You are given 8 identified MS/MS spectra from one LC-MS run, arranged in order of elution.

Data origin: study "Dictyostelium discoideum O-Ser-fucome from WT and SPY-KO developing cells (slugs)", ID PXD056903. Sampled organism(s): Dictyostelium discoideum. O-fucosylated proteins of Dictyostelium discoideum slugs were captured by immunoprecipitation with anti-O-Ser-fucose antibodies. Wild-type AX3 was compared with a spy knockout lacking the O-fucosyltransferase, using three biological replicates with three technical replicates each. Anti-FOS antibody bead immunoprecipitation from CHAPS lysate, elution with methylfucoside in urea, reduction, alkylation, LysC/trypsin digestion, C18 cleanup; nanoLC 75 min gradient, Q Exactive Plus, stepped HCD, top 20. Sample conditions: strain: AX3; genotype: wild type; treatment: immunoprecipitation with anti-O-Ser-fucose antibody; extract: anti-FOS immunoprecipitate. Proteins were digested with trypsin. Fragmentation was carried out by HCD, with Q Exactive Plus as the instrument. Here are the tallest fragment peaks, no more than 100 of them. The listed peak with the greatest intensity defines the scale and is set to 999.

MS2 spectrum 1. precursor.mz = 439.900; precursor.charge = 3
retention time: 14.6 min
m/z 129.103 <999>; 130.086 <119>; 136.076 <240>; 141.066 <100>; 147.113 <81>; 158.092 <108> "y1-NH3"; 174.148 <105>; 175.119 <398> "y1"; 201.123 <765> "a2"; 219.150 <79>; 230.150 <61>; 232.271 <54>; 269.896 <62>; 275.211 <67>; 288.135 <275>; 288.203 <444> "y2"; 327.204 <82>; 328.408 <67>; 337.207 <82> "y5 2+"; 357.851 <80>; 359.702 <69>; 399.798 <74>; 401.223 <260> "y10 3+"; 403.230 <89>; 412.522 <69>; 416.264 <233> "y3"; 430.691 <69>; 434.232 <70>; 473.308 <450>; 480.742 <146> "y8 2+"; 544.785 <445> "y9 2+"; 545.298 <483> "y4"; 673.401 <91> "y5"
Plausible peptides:
1. DIKDGDKEQLR selected as M+1, probability 0.99
Modifications: none
Species: Dictyostelium discoideum
Neutral mass: 1316.678 Da (M+1 peak)
Order not shown by the fragments: D4-D6

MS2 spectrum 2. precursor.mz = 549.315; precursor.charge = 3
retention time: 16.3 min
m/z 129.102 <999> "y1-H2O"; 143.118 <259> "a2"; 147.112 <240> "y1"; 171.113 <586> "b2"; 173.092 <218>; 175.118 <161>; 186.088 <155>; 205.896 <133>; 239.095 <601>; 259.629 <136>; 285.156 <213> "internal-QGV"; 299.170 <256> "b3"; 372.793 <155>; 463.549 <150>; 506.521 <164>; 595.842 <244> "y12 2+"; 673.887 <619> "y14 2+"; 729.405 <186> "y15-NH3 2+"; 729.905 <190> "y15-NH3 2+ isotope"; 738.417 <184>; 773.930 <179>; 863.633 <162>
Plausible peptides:
1. VAQGVSGSVVDKGSVKK selected as M+1, probability 0.90
Modifications: none
Species: Dictyostelium discoideum
Neutral mass: 1644.923 Da (M+1 peak)
Order not shown by the fragments: V1-A2, G4-V5, S6-K16

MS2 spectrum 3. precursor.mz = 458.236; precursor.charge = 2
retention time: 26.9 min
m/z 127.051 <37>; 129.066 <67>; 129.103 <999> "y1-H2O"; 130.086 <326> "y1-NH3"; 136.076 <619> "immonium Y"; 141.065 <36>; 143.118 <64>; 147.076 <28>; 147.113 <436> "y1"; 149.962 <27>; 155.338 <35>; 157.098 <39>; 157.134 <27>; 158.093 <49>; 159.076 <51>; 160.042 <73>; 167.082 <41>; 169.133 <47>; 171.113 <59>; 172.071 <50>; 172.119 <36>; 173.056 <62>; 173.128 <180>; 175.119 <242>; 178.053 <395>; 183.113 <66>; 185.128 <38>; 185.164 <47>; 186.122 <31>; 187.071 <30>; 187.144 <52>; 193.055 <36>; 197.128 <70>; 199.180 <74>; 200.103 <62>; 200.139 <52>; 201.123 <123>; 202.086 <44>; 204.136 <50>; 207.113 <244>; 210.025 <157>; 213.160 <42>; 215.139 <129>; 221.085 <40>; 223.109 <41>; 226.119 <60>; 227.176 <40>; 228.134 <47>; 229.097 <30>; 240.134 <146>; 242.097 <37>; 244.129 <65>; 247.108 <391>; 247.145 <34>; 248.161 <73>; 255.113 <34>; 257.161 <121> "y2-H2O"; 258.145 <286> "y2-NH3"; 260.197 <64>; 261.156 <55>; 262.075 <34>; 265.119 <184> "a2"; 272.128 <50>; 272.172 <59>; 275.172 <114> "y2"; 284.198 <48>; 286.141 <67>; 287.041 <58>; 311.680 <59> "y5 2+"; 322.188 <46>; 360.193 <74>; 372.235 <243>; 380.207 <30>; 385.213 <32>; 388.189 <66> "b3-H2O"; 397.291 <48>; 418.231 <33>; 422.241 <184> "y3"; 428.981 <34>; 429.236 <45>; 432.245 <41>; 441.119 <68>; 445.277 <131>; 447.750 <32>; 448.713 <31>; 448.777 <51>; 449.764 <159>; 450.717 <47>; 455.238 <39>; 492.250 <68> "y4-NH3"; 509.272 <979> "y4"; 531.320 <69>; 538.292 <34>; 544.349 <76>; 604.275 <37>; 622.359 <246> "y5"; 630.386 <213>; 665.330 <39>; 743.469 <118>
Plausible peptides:
1. EYISFQK selected as M+1, probability 0.98
Modifications: none
Species: Dictyostelium discoideum
Neutral mass: 914.457 Da (M+1 peak)
Order not shown by the fragments: E1-Y2

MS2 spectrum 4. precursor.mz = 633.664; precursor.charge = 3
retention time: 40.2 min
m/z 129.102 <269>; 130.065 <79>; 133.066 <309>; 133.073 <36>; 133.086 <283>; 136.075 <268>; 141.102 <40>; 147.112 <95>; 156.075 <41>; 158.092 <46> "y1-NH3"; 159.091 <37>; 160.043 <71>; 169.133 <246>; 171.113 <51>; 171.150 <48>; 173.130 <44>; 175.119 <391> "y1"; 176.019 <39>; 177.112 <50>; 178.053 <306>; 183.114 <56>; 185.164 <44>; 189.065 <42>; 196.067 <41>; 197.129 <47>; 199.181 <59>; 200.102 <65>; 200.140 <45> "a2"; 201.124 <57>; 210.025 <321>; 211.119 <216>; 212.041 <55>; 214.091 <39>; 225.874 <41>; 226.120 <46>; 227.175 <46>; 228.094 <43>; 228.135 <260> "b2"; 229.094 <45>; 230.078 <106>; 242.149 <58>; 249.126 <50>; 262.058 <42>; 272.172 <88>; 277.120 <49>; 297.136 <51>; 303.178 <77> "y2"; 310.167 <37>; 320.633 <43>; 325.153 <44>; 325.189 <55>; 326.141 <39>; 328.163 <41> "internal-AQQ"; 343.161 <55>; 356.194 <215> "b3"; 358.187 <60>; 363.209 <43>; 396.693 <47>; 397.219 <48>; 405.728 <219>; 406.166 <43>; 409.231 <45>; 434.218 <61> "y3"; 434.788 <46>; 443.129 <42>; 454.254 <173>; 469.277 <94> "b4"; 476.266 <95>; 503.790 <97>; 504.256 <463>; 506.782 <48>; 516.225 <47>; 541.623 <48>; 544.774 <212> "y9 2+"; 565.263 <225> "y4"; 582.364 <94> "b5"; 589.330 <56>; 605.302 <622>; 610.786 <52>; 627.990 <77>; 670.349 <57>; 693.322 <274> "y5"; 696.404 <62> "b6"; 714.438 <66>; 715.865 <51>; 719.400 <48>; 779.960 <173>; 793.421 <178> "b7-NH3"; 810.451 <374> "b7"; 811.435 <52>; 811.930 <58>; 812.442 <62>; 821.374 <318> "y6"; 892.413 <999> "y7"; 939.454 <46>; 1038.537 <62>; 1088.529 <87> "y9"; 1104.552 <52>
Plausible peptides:
1. VQQLLNNPVAQQMMQR selected as M+1, probability 0.99
Modifications: none
Species: Dictyostelium discoideum
Neutral mass: 1897.970 Da (M+1 peak)
Order not shown by the fragments: V1-Q2, P8-V9

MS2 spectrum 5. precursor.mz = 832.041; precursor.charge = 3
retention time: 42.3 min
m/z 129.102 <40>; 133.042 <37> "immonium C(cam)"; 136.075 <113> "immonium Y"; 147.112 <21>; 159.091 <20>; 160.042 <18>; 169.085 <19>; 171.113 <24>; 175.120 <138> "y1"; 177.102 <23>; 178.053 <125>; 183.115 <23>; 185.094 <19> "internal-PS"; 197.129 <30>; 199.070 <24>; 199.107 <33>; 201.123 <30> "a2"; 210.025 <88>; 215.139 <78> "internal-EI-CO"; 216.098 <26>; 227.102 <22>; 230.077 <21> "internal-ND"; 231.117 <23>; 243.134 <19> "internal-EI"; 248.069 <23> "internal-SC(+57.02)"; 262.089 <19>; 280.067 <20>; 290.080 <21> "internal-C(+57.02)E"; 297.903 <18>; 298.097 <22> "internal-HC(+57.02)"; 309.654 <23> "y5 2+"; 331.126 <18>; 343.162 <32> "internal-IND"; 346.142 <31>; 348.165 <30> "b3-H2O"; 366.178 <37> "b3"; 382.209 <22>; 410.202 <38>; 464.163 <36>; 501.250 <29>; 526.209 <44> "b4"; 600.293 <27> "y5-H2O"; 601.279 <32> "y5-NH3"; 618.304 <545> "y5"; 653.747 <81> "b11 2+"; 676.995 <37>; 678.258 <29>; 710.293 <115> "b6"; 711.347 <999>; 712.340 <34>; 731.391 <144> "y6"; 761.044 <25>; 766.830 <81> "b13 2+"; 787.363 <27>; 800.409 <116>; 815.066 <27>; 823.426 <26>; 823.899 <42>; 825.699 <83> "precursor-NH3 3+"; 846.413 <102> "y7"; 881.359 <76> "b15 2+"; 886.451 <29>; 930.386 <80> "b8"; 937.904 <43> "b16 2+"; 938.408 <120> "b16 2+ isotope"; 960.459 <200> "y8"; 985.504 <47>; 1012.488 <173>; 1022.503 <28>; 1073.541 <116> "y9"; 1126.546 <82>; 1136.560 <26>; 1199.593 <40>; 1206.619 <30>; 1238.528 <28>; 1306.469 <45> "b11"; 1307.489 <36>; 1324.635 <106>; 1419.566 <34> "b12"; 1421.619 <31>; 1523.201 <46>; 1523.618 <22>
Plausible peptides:
1. DLHC(+57.02)PSGYSC(+57.02)EIINDLPSC(+57.02)VR selected as M+2, probability 0.99
Modifications: carbamidomethylation on C4, carbamidomethylation on C10 and carbamidomethylation on C19
Species: Dictyostelium discoideum
Neutral mass: 2493.101 Da (M+2 peak)
Order not shown by the fragments: D1-H3, P5-S6, G7-Y8, S9-E11, P17-V20

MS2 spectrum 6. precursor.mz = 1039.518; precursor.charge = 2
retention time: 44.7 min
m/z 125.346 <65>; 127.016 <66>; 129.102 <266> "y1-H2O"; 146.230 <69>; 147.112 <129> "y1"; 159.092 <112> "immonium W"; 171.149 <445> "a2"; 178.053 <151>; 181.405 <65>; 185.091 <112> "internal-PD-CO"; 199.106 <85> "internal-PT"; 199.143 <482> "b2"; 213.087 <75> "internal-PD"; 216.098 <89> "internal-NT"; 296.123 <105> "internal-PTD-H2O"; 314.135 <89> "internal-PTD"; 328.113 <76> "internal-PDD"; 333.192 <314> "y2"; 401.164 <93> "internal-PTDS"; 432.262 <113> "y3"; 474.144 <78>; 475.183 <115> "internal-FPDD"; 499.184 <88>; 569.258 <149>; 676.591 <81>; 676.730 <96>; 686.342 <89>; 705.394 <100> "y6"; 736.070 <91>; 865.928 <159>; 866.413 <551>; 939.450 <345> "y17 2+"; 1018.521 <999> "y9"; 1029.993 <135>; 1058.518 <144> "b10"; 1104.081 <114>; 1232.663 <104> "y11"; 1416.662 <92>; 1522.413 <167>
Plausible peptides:
1. VVFPDDGNTLPTDSSVVWK selected as M+2, probability 0.90
Modifications: none
Species: Dictyostelium discoideum
Neutral mass: 2077.021 Da (M+2 peak)
Order not shown by the fragments: F3-N8, T9-L10, P11-D13, S14-V16

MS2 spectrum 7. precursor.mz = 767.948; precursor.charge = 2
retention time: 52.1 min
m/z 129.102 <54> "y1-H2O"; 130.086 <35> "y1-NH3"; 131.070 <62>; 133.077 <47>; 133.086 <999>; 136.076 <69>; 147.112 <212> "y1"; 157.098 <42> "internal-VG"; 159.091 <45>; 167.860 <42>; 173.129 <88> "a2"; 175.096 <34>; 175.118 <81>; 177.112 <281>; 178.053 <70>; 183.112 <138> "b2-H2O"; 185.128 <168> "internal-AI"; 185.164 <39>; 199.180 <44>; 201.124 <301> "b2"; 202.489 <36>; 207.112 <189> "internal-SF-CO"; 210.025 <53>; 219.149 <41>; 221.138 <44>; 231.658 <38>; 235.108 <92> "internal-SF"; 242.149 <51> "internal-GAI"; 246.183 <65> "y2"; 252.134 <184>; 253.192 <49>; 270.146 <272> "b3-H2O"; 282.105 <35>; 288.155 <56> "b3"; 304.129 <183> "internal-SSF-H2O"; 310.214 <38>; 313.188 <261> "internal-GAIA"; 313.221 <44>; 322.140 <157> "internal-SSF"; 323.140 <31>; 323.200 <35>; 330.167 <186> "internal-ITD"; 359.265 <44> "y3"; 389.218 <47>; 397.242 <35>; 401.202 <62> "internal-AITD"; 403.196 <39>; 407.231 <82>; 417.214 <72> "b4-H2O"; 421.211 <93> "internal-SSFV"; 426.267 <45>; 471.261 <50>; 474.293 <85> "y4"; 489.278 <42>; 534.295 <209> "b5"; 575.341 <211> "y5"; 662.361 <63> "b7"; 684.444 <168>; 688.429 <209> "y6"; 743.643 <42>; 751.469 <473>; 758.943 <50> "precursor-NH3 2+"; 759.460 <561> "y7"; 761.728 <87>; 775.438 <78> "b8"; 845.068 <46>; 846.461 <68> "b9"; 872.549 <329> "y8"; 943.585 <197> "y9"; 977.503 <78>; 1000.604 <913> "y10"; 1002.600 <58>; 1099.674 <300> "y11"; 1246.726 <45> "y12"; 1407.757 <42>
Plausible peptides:
1. LSSFVGAIAITDLVK selected as M+1, probability 0.99
Modifications: none
Species: Dictyostelium discoideum
Neutral mass: 1533.881 Da (M+1 peak)
Order not shown by the fragments: L1-S2

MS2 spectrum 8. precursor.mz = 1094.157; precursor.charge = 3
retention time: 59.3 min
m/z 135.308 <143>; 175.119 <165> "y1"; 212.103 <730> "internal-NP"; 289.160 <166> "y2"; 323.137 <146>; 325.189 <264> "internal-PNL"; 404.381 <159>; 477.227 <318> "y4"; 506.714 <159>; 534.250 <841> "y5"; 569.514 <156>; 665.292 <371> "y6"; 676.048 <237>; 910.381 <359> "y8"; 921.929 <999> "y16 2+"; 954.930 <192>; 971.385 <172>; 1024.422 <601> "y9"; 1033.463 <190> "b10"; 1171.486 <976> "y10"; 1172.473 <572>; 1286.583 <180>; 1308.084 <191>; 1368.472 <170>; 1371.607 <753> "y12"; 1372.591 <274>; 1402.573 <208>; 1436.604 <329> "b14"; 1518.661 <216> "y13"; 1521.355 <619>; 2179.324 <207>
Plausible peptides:
1. SDNPSTTTTQTSSQPNLFSIFNNMMGGMNR selected as M+2, probability 0.90
Modifications: none
Species: Dictyostelium discoideum
Neutral mass: 3279.449 Da (M+2 peak)
Order not shown by the fragments: S1-Q10, T11-Q14, P15-L17, S19-I20, N23-M24, G27-M28